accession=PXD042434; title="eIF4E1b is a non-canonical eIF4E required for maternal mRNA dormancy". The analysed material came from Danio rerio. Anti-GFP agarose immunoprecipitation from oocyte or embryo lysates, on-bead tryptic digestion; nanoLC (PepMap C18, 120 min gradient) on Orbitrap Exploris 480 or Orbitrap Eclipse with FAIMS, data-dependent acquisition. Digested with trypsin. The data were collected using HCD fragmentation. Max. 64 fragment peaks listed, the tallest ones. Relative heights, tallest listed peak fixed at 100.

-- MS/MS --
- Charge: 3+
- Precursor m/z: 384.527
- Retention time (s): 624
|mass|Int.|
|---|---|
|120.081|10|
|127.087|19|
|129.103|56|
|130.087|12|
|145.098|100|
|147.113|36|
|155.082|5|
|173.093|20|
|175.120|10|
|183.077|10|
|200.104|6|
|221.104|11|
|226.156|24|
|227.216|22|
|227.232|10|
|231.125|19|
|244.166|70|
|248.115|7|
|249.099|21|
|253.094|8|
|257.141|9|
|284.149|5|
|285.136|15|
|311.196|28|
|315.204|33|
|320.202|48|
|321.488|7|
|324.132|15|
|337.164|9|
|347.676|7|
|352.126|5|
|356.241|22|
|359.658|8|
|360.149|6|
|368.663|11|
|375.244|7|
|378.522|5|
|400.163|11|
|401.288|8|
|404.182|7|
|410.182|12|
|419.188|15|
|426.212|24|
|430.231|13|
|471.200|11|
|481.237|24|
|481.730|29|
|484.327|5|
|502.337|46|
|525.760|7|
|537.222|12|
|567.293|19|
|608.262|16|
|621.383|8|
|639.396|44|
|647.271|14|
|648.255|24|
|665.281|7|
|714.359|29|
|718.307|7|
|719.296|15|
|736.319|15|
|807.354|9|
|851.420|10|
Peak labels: y1 +K = 147.11; y2 +P = 244.17; y3 +A = 315.20; y4 +D = 430.23; y5 +H = 567.29; y5(2+) = 284.15; y6 +F = 714.36; y7 +H = 851.42; y7(2+) = 426.21; y9(2+) +AQ = 525.76; b2 +TA = 173.09; b7(2+) = 419.19; y1-H2O = 129.10; y1-NH3 = 130.09; y2-H2O = 226.16; y8-H2O(2+) = 481.24; y8-NH3(2+) = 481.73; b2-H2O = 155.08; b7-H2O(2+) = 410.18; a2 = 145.10; precursor-H2O(3+) = 378.52; int(AQ) = 200.10; int(HD) = 253.09; int(HF-CO) = 257.14; int(HF) = 285.14; int(HDA) = 324.13; int(AQH) = 337.16; int(FHD) = 400.16; int(FHDA) = 471.20; int(HFHD) = 537.22; immonium F = 120.08
Top hit: TAQHFHDAPK
Confidence in the match: secure, 99%
Calculated mass: 1150.5520 Da | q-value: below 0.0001 | Organism: Danio rerio | Neutral mass: 1150.559 Da